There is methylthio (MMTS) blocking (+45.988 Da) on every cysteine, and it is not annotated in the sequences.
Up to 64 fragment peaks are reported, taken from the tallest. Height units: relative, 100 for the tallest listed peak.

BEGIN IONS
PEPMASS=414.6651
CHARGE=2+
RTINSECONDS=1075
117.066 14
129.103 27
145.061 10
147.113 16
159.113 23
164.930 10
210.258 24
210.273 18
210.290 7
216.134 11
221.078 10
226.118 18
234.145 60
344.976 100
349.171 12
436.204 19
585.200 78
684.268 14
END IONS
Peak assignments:
a2: 117.066
y1-H2O: 129.103
b2: 145.061
y1: 147.113
a3: 216.134
b3-H2O: 226.118
y2: 234.145
y3: 349.171
y4: 436.204
y5: 585.200
y6: 684.268
Possible sequences: {"GSVCSDSK": "99%"}
Modified residues: only the fixed ones
Formula: C30H53N9O14S2
Theoretical neutral mass: 827.3153 Da
Error: +0.4 ppm
Explained intensity: 59%
From protein: Elongation factor 1-alpha (eef-1A.1, P53013)
Protein positions: 323-330
Species: Caenorhabditis elegans
Observed mass: 827.316 Da
Order taken from the database: G1-S2

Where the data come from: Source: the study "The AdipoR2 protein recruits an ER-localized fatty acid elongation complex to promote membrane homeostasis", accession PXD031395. Organisms in this study: Caenorhabditis elegans and Homo sapiens. The sample: material: whole worms; genotype: HA::PAQR-2 (endogenous tag); extract: anti-HA immunoprecipitate; method: Q Exactive HF, HCD. Proteins were proteolysed with trypsin. Method used for fragmentation: HCD.